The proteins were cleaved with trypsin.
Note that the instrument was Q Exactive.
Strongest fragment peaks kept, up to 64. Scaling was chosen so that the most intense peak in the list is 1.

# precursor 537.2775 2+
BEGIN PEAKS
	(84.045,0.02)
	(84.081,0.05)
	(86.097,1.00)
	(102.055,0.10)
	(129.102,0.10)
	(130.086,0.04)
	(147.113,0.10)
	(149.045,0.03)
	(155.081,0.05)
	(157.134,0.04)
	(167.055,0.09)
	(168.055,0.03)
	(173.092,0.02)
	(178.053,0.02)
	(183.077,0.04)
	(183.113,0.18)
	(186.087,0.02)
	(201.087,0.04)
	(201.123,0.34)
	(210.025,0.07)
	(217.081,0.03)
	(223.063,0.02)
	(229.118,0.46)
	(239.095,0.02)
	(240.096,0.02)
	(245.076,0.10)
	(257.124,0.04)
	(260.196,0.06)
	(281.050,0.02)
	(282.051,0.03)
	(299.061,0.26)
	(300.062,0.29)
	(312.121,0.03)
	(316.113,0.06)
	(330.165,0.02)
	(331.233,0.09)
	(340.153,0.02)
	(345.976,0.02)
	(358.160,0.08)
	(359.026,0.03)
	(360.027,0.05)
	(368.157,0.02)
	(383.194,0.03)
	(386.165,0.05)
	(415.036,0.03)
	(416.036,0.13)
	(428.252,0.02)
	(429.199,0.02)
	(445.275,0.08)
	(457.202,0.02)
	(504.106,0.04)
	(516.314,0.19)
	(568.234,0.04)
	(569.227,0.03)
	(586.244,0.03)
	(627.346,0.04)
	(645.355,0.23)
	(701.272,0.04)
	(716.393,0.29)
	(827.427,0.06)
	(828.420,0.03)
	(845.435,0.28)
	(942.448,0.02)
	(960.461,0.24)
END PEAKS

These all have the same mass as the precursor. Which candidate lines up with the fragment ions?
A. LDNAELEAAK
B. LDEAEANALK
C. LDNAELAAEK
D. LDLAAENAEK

Option B. Matching the b and y ions to the spectrum gives 4 for A, 12 for B, 4 for C and 4 for D.

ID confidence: almost certain, 99%
Matched peaks:
  147.113 y1
  260.196 y2
  331.233 y3
  445.275 y4
  516.314 y5
  645.355 y6
  716.393 y7
  845.435 y8
  960.461 y9
  229.118 b2
  358.160 b3
  429.199 b4
  129.102 y1-H2O
  130.086 y1-NH3
  428.252 y4-NH3
  627.346 y6-H2O
  827.427 y8-H2O
  942.448 y9-H2O
  340.153 b3-H2O
  201.123 a2
  330.165 a3
  173.092 int. EA-CO
  183.077 int. EA-H2O
  186.087 int. AN
  201.087 int. EA
  217.081 int. DE-CO
  245.076 int. DE
  257.124 int. ANA
  316.113 int. DEA
  386.165 int. AEAN
  84.045 imm E-H2O
  84.081 imm K-NH3
  86.097 imm L/I
  102.055 imm E